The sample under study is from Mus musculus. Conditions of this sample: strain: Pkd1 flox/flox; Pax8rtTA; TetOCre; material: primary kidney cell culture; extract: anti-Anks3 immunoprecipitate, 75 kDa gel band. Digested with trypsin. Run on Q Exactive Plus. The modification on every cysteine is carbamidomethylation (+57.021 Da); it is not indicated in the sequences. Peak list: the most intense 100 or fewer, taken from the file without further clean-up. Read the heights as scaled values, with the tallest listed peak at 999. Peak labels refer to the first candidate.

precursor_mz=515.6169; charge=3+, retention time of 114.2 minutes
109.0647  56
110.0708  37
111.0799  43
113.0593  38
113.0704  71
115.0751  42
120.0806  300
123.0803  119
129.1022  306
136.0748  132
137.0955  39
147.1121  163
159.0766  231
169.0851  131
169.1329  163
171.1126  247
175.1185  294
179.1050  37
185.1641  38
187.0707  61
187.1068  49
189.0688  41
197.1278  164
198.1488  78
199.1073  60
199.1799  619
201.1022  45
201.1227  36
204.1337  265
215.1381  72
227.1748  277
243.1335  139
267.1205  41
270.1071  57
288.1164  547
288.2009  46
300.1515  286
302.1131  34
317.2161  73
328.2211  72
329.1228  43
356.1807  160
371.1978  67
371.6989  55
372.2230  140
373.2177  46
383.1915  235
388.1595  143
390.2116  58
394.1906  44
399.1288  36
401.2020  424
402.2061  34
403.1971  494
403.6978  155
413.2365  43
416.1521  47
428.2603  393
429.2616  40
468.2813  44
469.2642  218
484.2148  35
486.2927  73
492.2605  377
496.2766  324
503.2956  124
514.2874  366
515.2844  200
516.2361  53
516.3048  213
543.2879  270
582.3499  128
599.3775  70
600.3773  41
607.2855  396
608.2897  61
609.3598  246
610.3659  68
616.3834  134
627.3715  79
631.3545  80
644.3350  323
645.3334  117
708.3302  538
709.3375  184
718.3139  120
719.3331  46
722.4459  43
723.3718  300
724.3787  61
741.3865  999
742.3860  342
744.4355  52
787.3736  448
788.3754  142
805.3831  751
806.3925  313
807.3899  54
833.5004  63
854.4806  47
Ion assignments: y1 175.12, a2 199.18, b2 227.17, internal TGE-H2O 270.11, internal TGE 288.12, y2 288.20, b3 328.22, y7-CH4SO++ 371.20, y7-CH4SO++ isotope 371.70, y7-H2O++ 394.19, internal LTGE 401.20, internal LTGE isotope 402.21, y7++ 403.20, y7++ isotope 403.70, internal GELL 413.24, y4-CH4SO 428.26, y4-CH4SO isotope 429.26, y4 492.26, b5-H2O 496.28, y5-CH4SO 543.29, a6 599.38, a6 isotope 600.38, y5 607.29, y5 isotope 608.29, b6-H2O 609.36, b6-H2O isotope 610.37, b6 627.37, y6-CH4SO 644.34, y6-CH4SO isotope 645.33, y6 708.33, y6 isotope 709.34, b7-H2O 722.45, y7-CH4SO 741.39, y7-CH4SO isotope 742.39, y7-H2O 787.37, y7-H2O isotope 788.38, y7 805.38, y7 isotope 806.39, y7 2nd isotope 807.39
Peptide candidates:
1. LLTGELLPTDGM[Oxidation]IR | firm
Molecular formula: C67H117N17O22S | Monoisotopic mass: 1543.8280 Da | Mass error: +0.6 ppm | Bond coverage: 9 of 13 | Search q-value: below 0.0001 | Species: Mus musculus | Measured neutral mass: 1543.829 Da | Residues whose order the peaks leave open: G4-L6, G11-M12